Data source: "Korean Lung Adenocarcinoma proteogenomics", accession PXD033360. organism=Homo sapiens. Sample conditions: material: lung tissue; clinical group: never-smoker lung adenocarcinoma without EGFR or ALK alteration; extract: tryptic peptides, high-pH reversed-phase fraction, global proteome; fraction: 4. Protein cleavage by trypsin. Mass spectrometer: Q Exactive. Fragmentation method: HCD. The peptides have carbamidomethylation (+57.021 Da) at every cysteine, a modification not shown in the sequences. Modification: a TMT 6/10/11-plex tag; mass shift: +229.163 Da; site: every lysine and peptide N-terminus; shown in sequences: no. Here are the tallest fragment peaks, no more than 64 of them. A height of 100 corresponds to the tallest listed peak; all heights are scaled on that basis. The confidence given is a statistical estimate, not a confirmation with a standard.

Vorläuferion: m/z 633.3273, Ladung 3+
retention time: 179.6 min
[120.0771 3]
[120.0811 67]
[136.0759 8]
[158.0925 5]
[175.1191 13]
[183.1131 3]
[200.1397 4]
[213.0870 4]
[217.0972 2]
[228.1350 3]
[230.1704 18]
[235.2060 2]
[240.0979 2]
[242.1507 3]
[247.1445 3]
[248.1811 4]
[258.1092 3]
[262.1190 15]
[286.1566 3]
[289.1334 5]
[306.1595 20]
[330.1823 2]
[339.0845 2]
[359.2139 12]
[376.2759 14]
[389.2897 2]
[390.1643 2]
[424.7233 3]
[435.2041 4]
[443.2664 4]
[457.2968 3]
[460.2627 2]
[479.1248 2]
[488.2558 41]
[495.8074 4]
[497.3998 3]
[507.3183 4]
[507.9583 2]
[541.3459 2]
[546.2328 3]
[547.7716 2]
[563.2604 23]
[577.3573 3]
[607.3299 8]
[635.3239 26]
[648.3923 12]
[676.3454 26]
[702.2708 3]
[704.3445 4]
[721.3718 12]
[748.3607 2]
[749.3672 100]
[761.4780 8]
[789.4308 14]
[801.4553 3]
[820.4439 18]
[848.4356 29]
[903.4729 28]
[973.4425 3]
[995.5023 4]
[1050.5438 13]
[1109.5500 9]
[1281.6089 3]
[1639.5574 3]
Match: EEFNVFNLIQEMR
Chance of being right: 0.99
Modified residues: only the fixed ones
Elemental formula: C82[13C]4H133N20[15N]O25S
Calculated mass: 1896.9607 Da
Error: -0.3 ppm
Backbone bonds with an ion: 12 of 12
From protein: Tyrosine-protein phosphatase non-receptor type 12 (PTPN12, Q05209)
Organism: Homo sapiens
Precursor neutral mass: 1896.960 Da
Specificity: one end was not made by the enzyme
Residues whose order the peaks leave open: none
Ions assigned:
749.3672  b4
120.0811  imm. F
488.2558  b2
848.4356  b5
903.4729  y7
635.3239  b3
676.3454  y5
563.2604  y4
306.1595  y2
230.1704  tag ion
820.4439  a5
262.1190  int(FN)
789.4308  y6
175.1191  y1
1050.5438  y8
359.2139  b1
721.3718  a4
1109.5500  b7
607.3299  a3
158.0925  y1-NH3
289.1334  y2-NH3
435.2041  y3
995.5023  b6
200.1397  int(NL-CO)
242.1507  int(IQ)
546.2328  y4-NH3
228.1350  int(NL)
258.1092  int(QE)
247.1445  int(VF)
460.2627  a2
240.0979  int(QE-H2O)